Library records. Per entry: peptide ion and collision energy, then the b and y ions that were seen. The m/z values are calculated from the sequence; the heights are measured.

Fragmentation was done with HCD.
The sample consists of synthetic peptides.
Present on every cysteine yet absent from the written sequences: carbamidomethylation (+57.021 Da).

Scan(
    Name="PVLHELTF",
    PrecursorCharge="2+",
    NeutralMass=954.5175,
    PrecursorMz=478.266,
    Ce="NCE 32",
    x=[166.086,197.128,224.139,267.134,288.661,310.213,345.203,395.727,447.271,576.314,646.320,689.398,759.404,790.446],
    y=[999,140,50,360,380,60,190,70,230,649,40,210,40,110],
    assignment=["y1","b2","b4^2","y2","b5^2","b3","b6^2","b7^2","b4","b5","y5","b6","y6","b7"]
)

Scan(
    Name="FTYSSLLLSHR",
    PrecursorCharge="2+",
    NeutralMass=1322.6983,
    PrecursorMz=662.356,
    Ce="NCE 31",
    x=[175.119,249.123,312.178,313.193,369.735,399.210,412.187,413.251,456.767,499.219,512.294,538.298,586.251,588.822,625.378,699.335,738.462,812.419,825.494,912.526,1075.589,1149.594,1176.637],
    y=[200,480,130,20,20,519,40,60,110,50,599,440,10,190,729,30,390,20,639,999,889,20,120],
    assignment=["y1","b2","y2","y5^2","y6^2","y3","b3","y7^2","y8^2","b4","y4","y9^2","b5","y10^2","y5","b6","y6","b7","y7","y8","y9","b10","y10"]
)

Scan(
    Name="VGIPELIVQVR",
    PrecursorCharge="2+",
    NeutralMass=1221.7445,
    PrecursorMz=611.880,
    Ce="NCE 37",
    x=[157.097,175.119,270.181,274.187,402.246,477.293,501.314,614.398,727.482,856.525,953.578,1123.683],
    y=[60,110,30,40,110,250,390,440,809,470,999,40],
    assignment=["b2","y1","b3","y2","y3","y8^2","y4","y5","y6","y7","y8","y10"]
)

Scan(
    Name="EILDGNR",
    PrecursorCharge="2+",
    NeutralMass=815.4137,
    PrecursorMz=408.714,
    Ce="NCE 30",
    x=[175.119,243.134,287.651,289.162,346.183,461.210,574.294,642.309,687.378],
    y=[420,90,70,10,819,999,879,30,30],
    assignment=["y1","b2","y5^2","y2","y3","y4","y5","b6","y6"]
)

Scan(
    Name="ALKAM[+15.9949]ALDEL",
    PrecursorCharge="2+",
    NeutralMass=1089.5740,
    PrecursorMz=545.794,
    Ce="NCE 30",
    x=[132.102,185.128,261.145,301.670,313.223,358.212,376.171,384.261,415.726,480.247,489.255,531.296,560.293,602.333,715.417,778.365,830.444,906.460,959.487,1019.544],
    y=[999,341,165,94,59,47,165,129,306,82,47,576,47,552,529,12,870,317,470,24],
    assignment=["y1","b2","y2","b6^2","b3","b7^2","y3","b4","b8^2","b9^2","y4","b5","y5","b6","b7","y7","b8","y8","b9","y9"]
)

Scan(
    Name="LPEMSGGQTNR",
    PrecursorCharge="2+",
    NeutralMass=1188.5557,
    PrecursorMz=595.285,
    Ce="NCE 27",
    x=[175.119,211.144,289.162,340.187,360.175,390.210,471.227,518.268,538.743,558.259,575.290,632.311,719.343,850.384,979.426,1076.479],
    y=[20,90,10,110,10,30,40,10,999,30,40,150,280,240,230,60],
    assignment=["y1","b2","y2","b3","y7^2","y3","b4","y4","y10^2","b5","y5","y6","y7","y8","y9","y10"]
)

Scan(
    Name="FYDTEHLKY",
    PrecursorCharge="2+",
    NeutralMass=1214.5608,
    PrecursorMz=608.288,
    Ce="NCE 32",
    x=[182.081,310.176,311.139,423.260,426.166,453.222,534.753,560.319,656.256,689.362,790.409,793.315,905.436,1068.500],
    y=[210,310,140,80,110,70,160,220,20,80,280,100,999,330],
    assignment=["y1","y2","b2","y3","b3","y7^2","y8^2","y4","b5","y5","y6","b6","y7","y8"]
)

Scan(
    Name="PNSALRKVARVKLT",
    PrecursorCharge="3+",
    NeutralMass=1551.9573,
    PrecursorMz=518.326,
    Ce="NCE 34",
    x=[120.066,212.103,233.150,299.135,361.245,535.861,592.404,627.922,660.915,671.438,687.451,717.457,728.460,786.520,914.615],
    y=[140,120,20,20,10,10,30,80,110,500,20,50,999,20,20],
    assignment=["y1","b2","y2","b3","y3","y9^2","y10^2","y11^2","b12^2","y12^2","y6","b13^2","y13^2","y7","y8"]
)

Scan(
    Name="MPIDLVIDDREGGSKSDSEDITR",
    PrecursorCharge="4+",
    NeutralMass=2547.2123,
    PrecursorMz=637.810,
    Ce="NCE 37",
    x=[175.119,229.101,276.167,389.251,457.212,504.278,512.913,525.757,551.255,569.273,570.296,626.294,627.292,633.320,660.315,677.837,698.010,720.352,736.352,768.866,774.047,806.398,826.380,835.379,883.893,922.411,940.435,958.457,989.969,1046.511,1050.506,1104.025,1160.567,1194.560,1251.581,1380.624],
    y=[302,73,114,593,146,364,52,42,291,31,52,52,177,198,177,31,83,759,239,302,62,42,708,312,448,531,999,146,603,229,42,468,166,31,31,31],
    assignment=["y1","b2","y2","y3","b4","y4","y14^3","y9^2","y15^3","y10^2","b5","y12^2","y17^3","y5","y18^3","b12^2","y19^3","y6","y20^3","y14^2","y21^3","y22^3","y15^2","y7","y16^2","y8","y17^2","b18^2","y18^2","y19^2","y9","y20^2","y21^2","y11","y12","y13"]
)